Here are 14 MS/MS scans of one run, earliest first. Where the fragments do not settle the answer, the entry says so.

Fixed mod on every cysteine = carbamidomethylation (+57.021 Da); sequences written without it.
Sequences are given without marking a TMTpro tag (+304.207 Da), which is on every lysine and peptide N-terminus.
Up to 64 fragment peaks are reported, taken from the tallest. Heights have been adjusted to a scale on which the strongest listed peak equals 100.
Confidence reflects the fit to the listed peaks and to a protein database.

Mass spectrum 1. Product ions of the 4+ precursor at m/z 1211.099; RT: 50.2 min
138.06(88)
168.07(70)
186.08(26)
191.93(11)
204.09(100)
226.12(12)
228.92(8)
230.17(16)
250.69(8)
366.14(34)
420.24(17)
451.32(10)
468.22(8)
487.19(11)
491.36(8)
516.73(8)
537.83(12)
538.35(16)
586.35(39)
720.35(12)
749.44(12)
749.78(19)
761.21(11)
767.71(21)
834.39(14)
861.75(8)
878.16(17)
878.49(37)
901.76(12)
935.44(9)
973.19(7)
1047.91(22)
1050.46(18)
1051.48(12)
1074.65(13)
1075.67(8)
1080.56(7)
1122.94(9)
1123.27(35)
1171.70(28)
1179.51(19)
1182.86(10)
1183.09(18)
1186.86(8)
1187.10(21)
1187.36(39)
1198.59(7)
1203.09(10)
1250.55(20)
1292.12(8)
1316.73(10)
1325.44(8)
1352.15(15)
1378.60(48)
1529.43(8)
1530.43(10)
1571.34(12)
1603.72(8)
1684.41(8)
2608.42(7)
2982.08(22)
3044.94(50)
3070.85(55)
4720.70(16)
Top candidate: DGGGENTDEAQPQPQSQS[Phospho]PSSNKRPSNSTPPPTQLSK (speculative); DGGGENTDEAQPQPQSQSPSSNKRPSNST[Phospho]PPPTQLSK (speculative); DGGGENTDEAQPQPQS[Phospho]QSPSSNKRPSNSTPPPTQLSK (speculative); DGGGENTDEAQPQPQSQSPSSNKRPS[Phospho]NSTPPPTQLSK (speculative)
Neutral mass: 4840.367 Da
Peak labels, assuming the first: 451.32 y1, 538.35 y2, 1074.65 y7, 537.83 y7++, 1171.70 y8, 586.35 y8++, 749.44 y15+++, 420.24 b1, 720.35 b5, 834.39 b6, 935.44 b7, 1050.46 b8, 1179.51 b9, 1250.55 b10, 1378.60 b11, 1603.72 b13, 749.78 y15+++ iso1

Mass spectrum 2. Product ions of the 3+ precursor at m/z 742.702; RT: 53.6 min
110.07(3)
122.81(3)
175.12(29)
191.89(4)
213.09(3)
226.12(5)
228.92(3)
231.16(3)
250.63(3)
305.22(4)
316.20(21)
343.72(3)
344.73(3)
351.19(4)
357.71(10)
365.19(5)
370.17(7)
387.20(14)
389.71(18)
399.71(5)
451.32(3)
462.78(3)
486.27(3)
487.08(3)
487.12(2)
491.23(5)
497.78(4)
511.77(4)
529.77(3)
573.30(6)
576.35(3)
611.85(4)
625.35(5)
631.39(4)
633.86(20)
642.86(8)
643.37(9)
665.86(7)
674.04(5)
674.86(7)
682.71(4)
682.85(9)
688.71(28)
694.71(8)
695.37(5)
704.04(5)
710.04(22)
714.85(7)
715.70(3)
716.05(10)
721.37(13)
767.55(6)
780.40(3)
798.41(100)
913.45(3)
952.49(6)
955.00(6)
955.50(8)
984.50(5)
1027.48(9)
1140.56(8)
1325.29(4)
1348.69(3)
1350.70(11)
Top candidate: RTS[Phospho]M[Oxidation]PLLNDPQSVPDR (fair); RT[Phospho]SM[Oxidation]PLLNDPQSVPDR (speculative)
Source protein: Diacylglycerol kinase iota (Dgki, D3YWQ0)
Neutral mass: 2225.084 Da
Peak labels, assuming the first: 175.12 y1, 387.20 y3, 486.27 y4, 573.30 y5, 351.19 y6++, 798.41 y7, 399.71 y7++, 913.45 y8, 1027.48 y9, 1140.56 y10, 1350.70 y12, 231.16 b1++, 365.19 b3++, 714.85 b9++, 370.17 y3-NH3, 780.40 y7-H2O, 631.39 b3-H3PO4, 316.20 b3-H3PO4++, 389.71 b4-H3PO4++, 665.86 b9-H3PO4++, 710.04 precursor-H3PO4+++, 721.37 precursor-CH4SO+++, 213.09 internal-DP, 226.12 internal-PQ, 305.22 intact tag

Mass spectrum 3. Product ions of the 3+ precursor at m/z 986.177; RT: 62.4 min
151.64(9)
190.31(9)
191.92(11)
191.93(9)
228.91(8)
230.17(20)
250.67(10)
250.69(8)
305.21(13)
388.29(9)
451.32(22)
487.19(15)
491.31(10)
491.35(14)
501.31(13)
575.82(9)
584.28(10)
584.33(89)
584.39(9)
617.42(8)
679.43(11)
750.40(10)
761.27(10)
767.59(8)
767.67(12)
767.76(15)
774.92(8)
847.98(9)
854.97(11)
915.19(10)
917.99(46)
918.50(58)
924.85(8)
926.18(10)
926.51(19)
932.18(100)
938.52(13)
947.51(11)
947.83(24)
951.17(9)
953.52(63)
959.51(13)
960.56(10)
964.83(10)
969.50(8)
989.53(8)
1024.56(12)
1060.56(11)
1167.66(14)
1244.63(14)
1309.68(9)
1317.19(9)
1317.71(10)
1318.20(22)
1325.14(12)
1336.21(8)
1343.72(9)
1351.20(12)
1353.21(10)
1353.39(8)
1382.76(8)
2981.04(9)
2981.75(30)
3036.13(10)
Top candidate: RRPGPSPDGLLEEGS[Phospho]PTM[Oxidation]VEK (good)
Molecular formula: C111[13C]14H209N30[15N]4O43PS
Calculated monoisotopic mass: 2955.5022 Da
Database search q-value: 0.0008
Source protein: Anoctamin-8 (Ano8, Q6PB70)
Neutral mass: 2955.509 Da
Residues the ladder does not order: R1-R2, P3-D8, G9-E13, G14-S15, P16-M18, V19-E20
Peak labels: 451.32 y1, 679.43 y3, 1024.56 y6, 617.42 b2, 1167.66 b8, 584.33 b8++, 854.97 b13++, 575.82 b8-NH3++, 917.99 b15-H3PO4++, 953.52 precursor-H3PO4+++, 305.21 intact tag, 918.50 b15-H3PO4++ iso1

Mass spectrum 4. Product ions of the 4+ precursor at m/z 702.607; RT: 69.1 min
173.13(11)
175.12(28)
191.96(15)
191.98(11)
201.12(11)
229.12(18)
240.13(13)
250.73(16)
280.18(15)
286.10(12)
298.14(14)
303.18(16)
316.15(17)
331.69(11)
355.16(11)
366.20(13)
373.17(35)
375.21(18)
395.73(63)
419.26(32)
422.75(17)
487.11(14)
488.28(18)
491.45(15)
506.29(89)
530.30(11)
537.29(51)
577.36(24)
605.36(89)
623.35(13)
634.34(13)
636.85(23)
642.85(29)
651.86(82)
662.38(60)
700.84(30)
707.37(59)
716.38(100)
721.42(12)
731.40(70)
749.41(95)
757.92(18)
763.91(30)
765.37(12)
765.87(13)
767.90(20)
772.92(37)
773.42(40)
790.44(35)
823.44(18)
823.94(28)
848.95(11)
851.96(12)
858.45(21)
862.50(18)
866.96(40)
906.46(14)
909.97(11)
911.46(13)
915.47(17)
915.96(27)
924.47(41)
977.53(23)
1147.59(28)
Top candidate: NSVGSLDSTIEGSVISS[Phospho]PRPHQR (good)
Molecular formula: C108[13C]7H193N34[15N]2O43P
Calculated monoisotopic mass: 2806.3935 Da
Source protein: IQ motif and SEC7 domain-containing protein 2 (Iqsec2, Q5DU25)
Neutral mass: 2806.399 Da
Residues the ladder does not order: S8-I10, G12-S17, P18-R19, P20-H21
Peak labels: 175.12 y1, 303.18 y2, 537.29 y4, 790.44 y6, 395.73 y6++, 700.84 y12++, 765.37 y13++, 419.26 b1, 506.29 b2, 605.36 b3, 662.38 b4, 749.41 b5, 862.50 b6, 977.53 b7, 773.42 y6-NH3, 530.30 y9-H3PO4++, 623.35 y11-H3PO4++, 651.86 y12-H3PO4++, 716.38 y13-H3PO4++, 772.92 y14-H3PO4++, 823.44 y15-H3PO4++, 866.96 y16-H3PO4++, 924.47 y17-H3PO4++, 488.28 b2-H2O, 731.40 b5-H2O, 1147.59 b9-H2O, 577.36 a3, 721.42 a5, 173.13 internal-SL-CO, 201.12 internal-SL, 229.12 internal-LD, 298.14 internal-SLD-H2O, 316.15 internal-SLD, 373.17 internal-GSLD, 765.87 y13++ iso1, 823.94 y15-H3PO4++ iso1

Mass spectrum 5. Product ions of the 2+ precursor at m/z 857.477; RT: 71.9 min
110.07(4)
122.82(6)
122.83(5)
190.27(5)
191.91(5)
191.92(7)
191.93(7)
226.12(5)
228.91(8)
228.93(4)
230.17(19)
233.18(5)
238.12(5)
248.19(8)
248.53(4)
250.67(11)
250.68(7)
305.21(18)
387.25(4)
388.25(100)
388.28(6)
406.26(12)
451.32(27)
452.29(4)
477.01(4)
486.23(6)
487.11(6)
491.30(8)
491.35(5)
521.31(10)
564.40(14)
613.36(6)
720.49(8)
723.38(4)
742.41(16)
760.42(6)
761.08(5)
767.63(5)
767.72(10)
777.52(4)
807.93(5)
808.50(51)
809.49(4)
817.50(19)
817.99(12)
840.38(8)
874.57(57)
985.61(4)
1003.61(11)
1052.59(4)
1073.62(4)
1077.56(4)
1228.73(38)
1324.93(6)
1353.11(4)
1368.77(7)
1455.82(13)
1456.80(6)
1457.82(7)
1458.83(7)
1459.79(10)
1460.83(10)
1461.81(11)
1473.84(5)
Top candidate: T[Phospho]PQEPGGVLK (firm)
Molecular formula: C61[13C]14H127N14[15N]4O24P
Calculated monoisotopic mass: 1712.9359 Da
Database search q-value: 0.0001
Source protein: Guanine nucleotide-binding protein-like 1 (Gnl1, P36916)
Neutral mass: 1712.939 Da
Residues the ladder does not order: P2-Q3, G7-V8
Peak labels: 451.32 y1, 564.40 y2, 720.49 y4, 777.52 y5, 874.57 y6, 1003.61 y7, 1228.73 y9, 486.23 b1, 840.38 b4, 985.61 y7-H2O, 613.36 b3-H3PO4, 742.41 b4-H3PO4, 305.21 intact tag

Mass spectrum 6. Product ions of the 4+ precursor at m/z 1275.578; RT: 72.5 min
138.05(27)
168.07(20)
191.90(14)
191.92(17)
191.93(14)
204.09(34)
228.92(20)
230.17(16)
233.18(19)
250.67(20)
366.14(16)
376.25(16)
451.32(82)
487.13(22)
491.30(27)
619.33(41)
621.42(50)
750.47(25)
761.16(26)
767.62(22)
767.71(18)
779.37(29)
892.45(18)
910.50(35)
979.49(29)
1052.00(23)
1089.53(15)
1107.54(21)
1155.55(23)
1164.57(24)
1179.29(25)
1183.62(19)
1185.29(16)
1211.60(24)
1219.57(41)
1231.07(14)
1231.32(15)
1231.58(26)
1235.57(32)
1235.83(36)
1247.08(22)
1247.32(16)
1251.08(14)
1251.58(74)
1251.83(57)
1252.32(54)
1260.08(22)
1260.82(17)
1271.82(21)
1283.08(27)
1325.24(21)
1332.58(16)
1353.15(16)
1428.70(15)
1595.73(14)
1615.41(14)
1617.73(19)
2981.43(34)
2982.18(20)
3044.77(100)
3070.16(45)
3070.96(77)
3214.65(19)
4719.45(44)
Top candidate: AQDCISQGPSPTPTHGYAHQPPLMHS[Phospho]ESM[Oxidation]EEDCLCEGLK (speculative); AQDCISQGPSPTPTHGYAHQPPLM[Oxidation]HS[Phospho]ESMEEDCLCEGLK (speculative); AQDCISQGPSPTPTHGYAHQPPLM[Oxidation]HSES[Phospho]MEEDCLCEGLK (speculative)
Source protein: Serine/threonine-protein kinase SIK3 (Sik3, Q6P4S6)
Neutral mass: 5098.283 Da
Peak labels, assuming the first: 451.32 y1, 621.42 y3, 750.47 y4, 910.50 y5, 1183.62 y7, 376.25 b1, 619.33 b3, 779.37 b4, 892.45 b5, 979.49 b6, 1107.54 b7, 1164.57 b8, 1155.55 b19++, 1219.57 b20++, 1089.53 b7-H2O, 1251.08 precursor-H3PO4++++

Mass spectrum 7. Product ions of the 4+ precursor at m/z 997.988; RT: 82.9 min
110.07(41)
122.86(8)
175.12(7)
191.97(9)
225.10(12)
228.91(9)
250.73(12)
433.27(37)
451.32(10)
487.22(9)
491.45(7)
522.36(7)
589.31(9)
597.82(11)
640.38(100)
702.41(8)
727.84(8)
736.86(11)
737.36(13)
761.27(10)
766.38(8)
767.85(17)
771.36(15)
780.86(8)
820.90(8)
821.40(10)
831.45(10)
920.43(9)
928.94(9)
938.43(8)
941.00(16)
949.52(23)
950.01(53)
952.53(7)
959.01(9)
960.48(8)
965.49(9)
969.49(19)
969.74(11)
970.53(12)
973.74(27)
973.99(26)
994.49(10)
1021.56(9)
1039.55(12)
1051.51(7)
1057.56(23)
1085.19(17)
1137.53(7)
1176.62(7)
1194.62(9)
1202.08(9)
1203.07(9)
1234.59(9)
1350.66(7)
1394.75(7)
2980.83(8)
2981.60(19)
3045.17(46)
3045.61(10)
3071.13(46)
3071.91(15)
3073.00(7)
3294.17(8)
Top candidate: QPTAEGSGSDT[Phospho]HSVESLTAQNLSLHSGTATPPLTGR (tentative); QPTAEGSGSDTHS[Phospho]VESLTAQNLSLHSGTATPPLTGR (speculative); QPTAEGS[Phospho]GSDTHSVESLTAQNLSLHSGTATPPLTGR (speculative); QPTAEGSGS[Phospho]DTHSVESLTAQNLSLHSGTATPPLTGR (speculative)
Neutral mass: 3987.923 Da
Peak labels, assuming the first: 175.12 y1, 640.38 y6, 970.53 y10, 1057.56 y11, 1194.62 y12, 597.82 y12++, 1394.75 y14, 433.27 b1, 702.41 b4, 831.45 b5, 1234.59 b10, 952.53 y10-H2O, 1039.55 y11-H2O, 1176.62 y12-H2O, 727.84 b12-H3PO4++, 771.36 b13-H3PO4++, 820.90 b14-H3PO4++, 928.94 b16-H3PO4++, 110.07 H immonium, 821.40 b14-H3PO4++ iso1

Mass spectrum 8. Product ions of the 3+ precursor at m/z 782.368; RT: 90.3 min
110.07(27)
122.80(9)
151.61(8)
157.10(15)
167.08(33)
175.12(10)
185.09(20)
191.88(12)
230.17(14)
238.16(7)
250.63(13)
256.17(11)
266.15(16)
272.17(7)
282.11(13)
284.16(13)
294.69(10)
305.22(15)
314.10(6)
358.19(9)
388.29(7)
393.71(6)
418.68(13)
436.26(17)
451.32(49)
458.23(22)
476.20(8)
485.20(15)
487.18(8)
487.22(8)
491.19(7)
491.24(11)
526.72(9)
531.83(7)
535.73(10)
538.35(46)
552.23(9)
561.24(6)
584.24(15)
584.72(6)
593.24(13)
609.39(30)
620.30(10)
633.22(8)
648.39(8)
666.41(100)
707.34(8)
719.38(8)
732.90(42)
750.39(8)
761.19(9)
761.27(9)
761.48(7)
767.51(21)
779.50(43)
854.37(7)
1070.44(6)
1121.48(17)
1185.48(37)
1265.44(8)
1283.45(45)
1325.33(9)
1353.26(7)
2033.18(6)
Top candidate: MS[Phospho]DSM[Oxidation]DTDPSVLGASK (tentative); MSDS[Phospho]M[Oxidation]DTDPSVLGASK (tentative)
Source protein: Ras-related protein Rab-3B (Rab3b, Q9CZT8)
Neutral mass: 2344.082 Da
Peak labels, assuming the first: 451.32 y1, 538.35 y2, 609.39 y3, 666.41 y4, 779.50 y5, 531.83 y8++, 436.26 b1, 1283.45 b8, 648.39 y4-H2O, 761.48 y5-H2O, 620.30 b3-H3PO4, 707.34 b4-H3PO4, 854.37 b5-H3PO4, 1070.44 b7-H3PO4, 1185.48 b8-H3PO4, 1265.44 b8-H2O, 157.10 internal-PS-CO, 167.08 internal-PS-H2O, 185.09 internal-PS, 266.15 internal-PSV-H2O, 284.16 internal-PSV, 305.22 intact tag

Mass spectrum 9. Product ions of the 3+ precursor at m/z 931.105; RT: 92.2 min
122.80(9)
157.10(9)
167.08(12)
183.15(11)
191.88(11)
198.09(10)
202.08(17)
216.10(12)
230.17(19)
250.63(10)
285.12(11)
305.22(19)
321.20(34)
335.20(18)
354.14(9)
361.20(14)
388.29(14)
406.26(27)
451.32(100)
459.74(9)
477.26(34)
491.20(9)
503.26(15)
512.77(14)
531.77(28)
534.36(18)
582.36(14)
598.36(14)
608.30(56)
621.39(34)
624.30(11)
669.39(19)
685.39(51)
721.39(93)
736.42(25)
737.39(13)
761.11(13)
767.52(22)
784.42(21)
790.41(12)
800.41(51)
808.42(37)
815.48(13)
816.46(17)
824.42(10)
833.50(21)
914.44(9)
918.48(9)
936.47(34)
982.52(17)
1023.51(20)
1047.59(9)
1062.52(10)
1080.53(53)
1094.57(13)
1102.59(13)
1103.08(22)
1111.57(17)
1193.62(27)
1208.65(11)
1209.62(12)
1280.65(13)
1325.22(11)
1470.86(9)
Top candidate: GDMISQSGLSNSTES[Phospho]LDSM[Oxidation]K (good)
Molecular formula: C98[13C]14H190N25[15N]4O46PS2
Calculated monoisotopic mass: 2790.2950 Da
Source protein: Disks large-associated protein 1 (Dlgap1, Q9D415)
Neutral mass: 2790.293 Da
Residues the ladder does not order: G1-D2, N11-L16
Peak labels: 451.32 y1, 598.36 y2, 685.39 y3, 800.41 y4, 477.26 b2, 608.30 b3, 721.39 b4, 808.42 b5, 936.47 b6, 1023.51 b7, 1080.53 b8, 1193.62 b9, 1280.65 b10, 534.36 y2-CH4SO, 621.39 y3-CH4SO, 736.42 y4-CH4SO, 982.52 y6-H3PO4, 1111.57 y7-H3PO4, 790.41 b5-H2O, 1062.52 b8-H2O, 198.09 internal-SQ-H2O, 202.08 internal-SN, 216.10 internal-SQ, 305.22 intact tag

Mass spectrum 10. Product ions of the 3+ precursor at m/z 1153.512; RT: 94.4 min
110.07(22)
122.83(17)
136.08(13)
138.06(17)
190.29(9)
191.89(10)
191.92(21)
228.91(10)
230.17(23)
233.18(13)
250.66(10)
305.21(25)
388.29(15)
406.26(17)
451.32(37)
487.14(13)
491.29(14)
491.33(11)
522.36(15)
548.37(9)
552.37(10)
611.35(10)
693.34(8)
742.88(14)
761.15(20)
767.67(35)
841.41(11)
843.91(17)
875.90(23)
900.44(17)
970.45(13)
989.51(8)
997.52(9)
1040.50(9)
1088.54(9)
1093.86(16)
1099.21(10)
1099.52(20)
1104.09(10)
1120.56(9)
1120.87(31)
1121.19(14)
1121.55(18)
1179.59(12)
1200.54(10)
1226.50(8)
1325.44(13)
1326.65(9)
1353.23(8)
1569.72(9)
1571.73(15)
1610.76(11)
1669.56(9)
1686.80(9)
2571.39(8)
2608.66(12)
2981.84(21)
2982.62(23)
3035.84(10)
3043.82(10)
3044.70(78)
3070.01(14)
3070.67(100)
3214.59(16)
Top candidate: RGGPGPGMM[Oxidation]CGAVSDLLS[Phospho]DTEEDDKC (tentative); RGGPGPGM[Oxidation]MCGAVSDLLS[Phospho]DTEEDDKC (speculative)
Neutral mass: 3457.514 Da
Peak labels, assuming the first: 611.35 y2, 841.41 y4, 970.45 y5, 1200.54 y7, 875.90 b15++, 1610.76 y11-H3PO4, 997.52 b8-NH3, 1686.80 b15-CH4SO, 305.21 intact tag

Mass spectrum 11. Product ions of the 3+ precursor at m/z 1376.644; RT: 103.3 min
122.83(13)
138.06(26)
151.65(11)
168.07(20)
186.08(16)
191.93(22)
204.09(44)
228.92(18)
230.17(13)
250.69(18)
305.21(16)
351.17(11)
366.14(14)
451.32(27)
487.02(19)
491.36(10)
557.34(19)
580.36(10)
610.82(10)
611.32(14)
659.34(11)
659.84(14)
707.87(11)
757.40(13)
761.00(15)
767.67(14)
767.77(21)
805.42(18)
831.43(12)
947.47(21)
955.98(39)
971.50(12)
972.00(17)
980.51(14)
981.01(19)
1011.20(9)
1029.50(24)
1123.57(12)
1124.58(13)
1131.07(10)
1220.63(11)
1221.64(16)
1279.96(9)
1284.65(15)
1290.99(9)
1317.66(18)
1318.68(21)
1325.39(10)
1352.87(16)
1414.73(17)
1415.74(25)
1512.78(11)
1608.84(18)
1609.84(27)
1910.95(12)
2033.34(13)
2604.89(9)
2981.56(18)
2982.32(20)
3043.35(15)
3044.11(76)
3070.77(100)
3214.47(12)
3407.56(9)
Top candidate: none found
Neutral mass: 4126.910 Da

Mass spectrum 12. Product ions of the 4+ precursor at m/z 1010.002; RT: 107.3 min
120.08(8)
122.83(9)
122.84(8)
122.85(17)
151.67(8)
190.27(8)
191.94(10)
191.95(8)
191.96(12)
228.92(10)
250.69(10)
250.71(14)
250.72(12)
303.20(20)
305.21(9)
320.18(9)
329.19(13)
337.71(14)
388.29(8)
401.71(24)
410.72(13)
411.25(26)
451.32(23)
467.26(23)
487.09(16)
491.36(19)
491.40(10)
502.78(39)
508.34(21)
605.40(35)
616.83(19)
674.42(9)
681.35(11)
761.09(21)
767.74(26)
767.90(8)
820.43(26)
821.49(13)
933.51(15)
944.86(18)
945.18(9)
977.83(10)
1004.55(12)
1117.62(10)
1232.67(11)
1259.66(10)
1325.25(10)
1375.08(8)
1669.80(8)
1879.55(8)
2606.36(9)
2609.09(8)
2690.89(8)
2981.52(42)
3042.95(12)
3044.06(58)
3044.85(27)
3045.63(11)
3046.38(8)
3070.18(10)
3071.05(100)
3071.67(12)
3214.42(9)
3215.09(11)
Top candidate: HQSYLALDETETS[Phospho]PTKSPDSLEFS[Phospho]PGK (speculative); HQSYLALDETETSPTKS[Phospho]PDSLEFS[Phospho]PGK (speculative); HQSYLALDETETSPTKSPDS[Phospho]LEFS[Phospho]PGK (speculative)
Neutral mass: 4035.979 Da
Peak labels, assuming the first: 451.32 y1, 508.34 y2, 605.40 y3, 303.20 y3++, 329.19 b3++, 820.43 b4, 410.72 b4++, 933.51 b5, 467.26 b5++, 1004.55 b6, 502.78 b6++, 1232.67 b8, 616.83 b8++, 681.35 b9++, 674.42 y4-H3PO4, 337.71 y4-H3PO4++, 821.49 y5-H3PO4, 411.25 y5-H3PO4++, 320.18 b3-H2O++, 401.71 b4-H2O++, 120.08 F immonium, 305.21 intact tag

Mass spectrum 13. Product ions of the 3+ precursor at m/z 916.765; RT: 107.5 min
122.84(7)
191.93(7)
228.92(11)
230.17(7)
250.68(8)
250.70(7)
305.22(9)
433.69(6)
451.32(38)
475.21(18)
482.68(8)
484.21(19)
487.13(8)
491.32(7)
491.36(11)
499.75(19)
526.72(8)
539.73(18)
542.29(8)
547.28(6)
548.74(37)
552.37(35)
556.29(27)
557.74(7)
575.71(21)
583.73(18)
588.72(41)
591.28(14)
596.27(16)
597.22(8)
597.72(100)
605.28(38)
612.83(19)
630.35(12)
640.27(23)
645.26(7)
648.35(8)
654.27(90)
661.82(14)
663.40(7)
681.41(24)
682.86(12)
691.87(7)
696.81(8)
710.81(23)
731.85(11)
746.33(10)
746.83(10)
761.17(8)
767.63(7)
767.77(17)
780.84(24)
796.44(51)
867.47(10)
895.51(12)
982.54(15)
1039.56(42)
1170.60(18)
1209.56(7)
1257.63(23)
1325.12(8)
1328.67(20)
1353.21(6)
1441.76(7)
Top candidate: STHS[Phospho]S[Phospho]TELLASMGSVDETK (tentative); S[Phospho]THS[Phospho]STELLASMGSVDETK (speculative); S[Phospho]T[Phospho]HSSTELLASMGSVDETK (speculative); S[Phospho]THSS[Phospho]TELLASMGSVDETK (speculative)
Source protein: BTB/POZ domain-containing protein 8 (Btbd8, D3YUB6)
Neutral mass: 2747.273 Da
Peak labels, assuming the first: 451.32 y1, 552.37 y2, 681.41 y3, 796.44 y4, 895.51 y5, 982.54 y6, 1039.56 y7, 1170.60 y8, 1257.63 y9, 1328.67 y10, 1441.76 y11, 630.35 b3, 482.68 b5++, 597.72 b7++, 654.27 b8++, 710.81 b9++, 746.33 b10++, 663.40 y3-H2O, 433.69 b5-H3PO4++, 484.21 b6-H3PO4++, 548.74 b7-H3PO4++, 588.72 b7-H2O++, 1209.56 b8-H3PO4, 605.28 b8-H3PO4++, 645.26 b8-H2O++, 661.82 b9-H3PO4++, 780.84 b11-H2O++, 305.22 intact tag, 746.83 b10++ iso1

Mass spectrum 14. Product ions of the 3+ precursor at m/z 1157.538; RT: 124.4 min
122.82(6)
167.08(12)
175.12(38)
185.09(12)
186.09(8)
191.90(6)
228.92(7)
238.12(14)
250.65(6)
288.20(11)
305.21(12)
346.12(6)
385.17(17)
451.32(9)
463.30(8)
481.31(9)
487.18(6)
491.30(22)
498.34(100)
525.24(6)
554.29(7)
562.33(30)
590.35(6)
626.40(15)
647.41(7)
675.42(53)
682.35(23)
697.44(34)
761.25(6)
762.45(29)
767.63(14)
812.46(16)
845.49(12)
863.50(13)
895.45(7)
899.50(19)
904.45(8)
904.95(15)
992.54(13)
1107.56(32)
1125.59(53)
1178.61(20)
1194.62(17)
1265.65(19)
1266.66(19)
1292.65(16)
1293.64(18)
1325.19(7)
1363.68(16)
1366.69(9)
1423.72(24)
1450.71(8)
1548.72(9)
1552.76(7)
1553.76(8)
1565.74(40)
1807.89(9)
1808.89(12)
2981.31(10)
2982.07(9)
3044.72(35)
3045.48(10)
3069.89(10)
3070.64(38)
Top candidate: WALSTEDANASDPSAEGTAS[Phospho]PESDAQPLIR (firm)
Molecular formula: C137[13C]7H226N37[15N]2O58P
Calculated monoisotopic mass: 3469.5847 Da
Source protein: Cytospin-B (Specc1, Q5SXY1)
Neutral mass: 3469.592 Da
Residues the ladder does not order: P13-S20, P21-E22, P27-L28
Peak labels: 175.12 y1, 288.20 y2, 498.34 y4, 626.40 y5, 697.44 y6, 812.46 y7, 899.50 y8, 1125.59 y10, 491.30 b1, 562.33 b2, 675.42 b3, 762.45 b4, 863.50 b5, 992.54 b6, 1107.56 b7, 1178.61 b8, 1292.65 b9, 1363.68 b10, 1450.71 b11, 1565.74 b12, 481.31 y4-NH3, 1194.62 y11-H3PO4, 1265.65 y12-H3PO4, 1366.69 y13-H3PO4, 1423.72 y14-H3PO4, 1552.76 y15-H3PO4, 1807.89 y18-H3PO4, 904.45 y18-H3PO4++, 845.49 b5-H2O, 1548.72 b12-NH3, 463.30 a1, 167.08 internal-PS-H2O, 185.09 internal-PS, 186.09 internal-AN, 346.12 internal-TED, 385.17 internal-PSAE, 305.21 intact tag, 904.95 y18-H3PO4++ iso1, 1266.66 y12-H3PO4 iso1, 1293.64 b9 iso1, 1553.76 y15-H3PO4 iso1, 1808.89 y18-H3PO4 iso1

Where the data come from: Taxonomy: Mus musculus. The study characterises knock-in mice carrying a human autism-linked Dyrk1a frameshift mutation (I48K) and tests whether early chronic lithium treatment rescues their phenotypes. Whole-brain phospho-proteomes were compared between wild-type and mutant mice, vehicle- or lithium-treated, at postnatal day 21. Only two fraction runs are deposited, so each run likely holds several conditions. Recorded for this sample: material: whole brain; time: postnatal day 21; extract: phosphopeptide immunoaffinity enrichment. Protein digestion was performed with trypsin. Instrument used: Orbitrap Fusion. Fragmentation used: HCD.